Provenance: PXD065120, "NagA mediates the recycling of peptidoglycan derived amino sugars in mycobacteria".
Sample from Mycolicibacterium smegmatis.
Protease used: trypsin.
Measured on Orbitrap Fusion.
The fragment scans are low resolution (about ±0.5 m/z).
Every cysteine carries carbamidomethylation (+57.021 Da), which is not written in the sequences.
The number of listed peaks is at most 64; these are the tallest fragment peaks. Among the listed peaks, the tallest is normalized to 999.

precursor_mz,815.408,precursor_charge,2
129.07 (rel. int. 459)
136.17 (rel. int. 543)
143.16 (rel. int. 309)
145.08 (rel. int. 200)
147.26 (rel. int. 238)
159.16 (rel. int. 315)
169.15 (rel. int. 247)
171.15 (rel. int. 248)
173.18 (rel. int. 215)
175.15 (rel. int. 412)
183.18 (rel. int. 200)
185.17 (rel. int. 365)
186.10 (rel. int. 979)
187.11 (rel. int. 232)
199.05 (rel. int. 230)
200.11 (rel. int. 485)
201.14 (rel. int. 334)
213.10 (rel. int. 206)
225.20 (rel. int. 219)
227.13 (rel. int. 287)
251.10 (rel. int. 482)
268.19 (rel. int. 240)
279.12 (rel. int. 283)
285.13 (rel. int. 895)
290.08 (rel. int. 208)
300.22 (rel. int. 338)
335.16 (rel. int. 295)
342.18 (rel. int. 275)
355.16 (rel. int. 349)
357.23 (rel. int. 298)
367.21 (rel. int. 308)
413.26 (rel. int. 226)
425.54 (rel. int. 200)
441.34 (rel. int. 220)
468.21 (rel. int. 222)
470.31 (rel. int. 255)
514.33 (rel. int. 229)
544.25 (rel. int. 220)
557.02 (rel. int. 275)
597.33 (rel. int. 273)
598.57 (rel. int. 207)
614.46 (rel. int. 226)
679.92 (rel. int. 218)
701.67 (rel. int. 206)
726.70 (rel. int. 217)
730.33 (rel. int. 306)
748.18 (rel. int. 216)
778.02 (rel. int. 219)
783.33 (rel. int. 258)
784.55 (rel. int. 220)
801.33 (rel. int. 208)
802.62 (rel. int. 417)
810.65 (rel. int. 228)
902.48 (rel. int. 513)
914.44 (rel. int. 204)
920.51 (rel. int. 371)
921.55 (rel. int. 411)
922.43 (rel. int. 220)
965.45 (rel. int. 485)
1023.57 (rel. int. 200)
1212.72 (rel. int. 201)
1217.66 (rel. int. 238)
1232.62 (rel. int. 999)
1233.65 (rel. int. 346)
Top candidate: ANVIPAVAEAMIDCR
Est. probability: 0.90
Modifications: only the fixed ones
Calculated mass: 1628.8014 Da
Share of listed intensity explained: 24%
Bond coverage: 6 of 14
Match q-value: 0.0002
Source protein: Peptidase M20 (MSMEG_4200, A0QZZ1)
Taxon: Mycolicibacterium smegmatis
Observed mass: 1628.801 Da
Assignments: b2-NH3 at 169.15, y1 at 175.15, b2 at 186.10, b3-NH3 at 268.19, b3 at 285.13, y2 at 335.16, y8 at 965.45, y11 at 1232.62, y11 iso1 at 1233.65